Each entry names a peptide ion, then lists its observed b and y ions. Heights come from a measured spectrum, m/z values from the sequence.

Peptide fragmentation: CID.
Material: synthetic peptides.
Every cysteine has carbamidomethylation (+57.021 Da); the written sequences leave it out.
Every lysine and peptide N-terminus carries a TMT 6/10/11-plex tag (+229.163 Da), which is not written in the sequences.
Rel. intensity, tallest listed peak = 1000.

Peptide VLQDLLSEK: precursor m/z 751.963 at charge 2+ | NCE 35
329.239[290] [b1+]; 376.276[350] [y1+];
442.323[250] [b2+]; 505.318[150] [y2+];
570.381[230] [b3+]; 587.848[60] [y8++];
592.350[450] [y3+]; 685.408[1000] [b4+];
705.434[290] [y4+]; 798.492[260] [b5+];
818.518[810] [y5+]; 911.576[290] [b6+];
933.545[260] [y6+]; 998.608[100] [b7+];
1061.604[220] [y7+]; 1127.651[150] [b8+];
1174.688[470] [y8+]

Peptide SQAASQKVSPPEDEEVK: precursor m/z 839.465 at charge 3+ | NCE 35
317.202[40] [b1+]; 376.276[160] [y1+];
445.261[70] [b2+]; 475.344[160] [y2+];
516.298[90] [b3+]; 537.779[50] [y7++];
580.345[610] [b7++]; 586.306[440] [y8++];
587.335[120] [b4+]; 604.387[120] [y3+];
629.880[530] [b8++]; 673.396[1000] [b9++];
674.367[490] [b5+]; 721.922[70] [b10++];
733.429[440] [y4+]; 770.448[10] [b11++];
802.426[70] [b6+]; 848.456[110] [y5+];
857.985[40] [y11++]; 892.483[420] [b13++];
922.014[50] [y12++]; 957.004[120] [b14++];
965.530[60] [y13++]; 977.499[40] [y6+];
1001.049[70] [y14++]; 1021.526[300] [b15++];
1036.567[140] [y15++]; 1071.060[160] [b16++];
1074.552[220] [y7+]; 1100.597[80] [y16++];
1159.684[60] [b7+]; 1171.604[900] [y8+];
1258.636[400] [y9+]; 1345.784[270] [b9+];
1357.705[80] [y10+]; 1783.959[10] [b13+]

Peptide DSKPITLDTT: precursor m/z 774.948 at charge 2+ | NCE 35
345.197[90] [b1+]; 432.229[10] [b2+];
500.316[110] [b5++]; 550.839[160] [b6++];
607.381[100] [b7++]; 664.895[1000] [b8++];
715.419[220] [b9++]; 760.409[20] [y7+];
789.487[70] [b3+]; 999.624[40] [b5+];
1100.672[10] [b6+]; 1204.699[90] [y9+]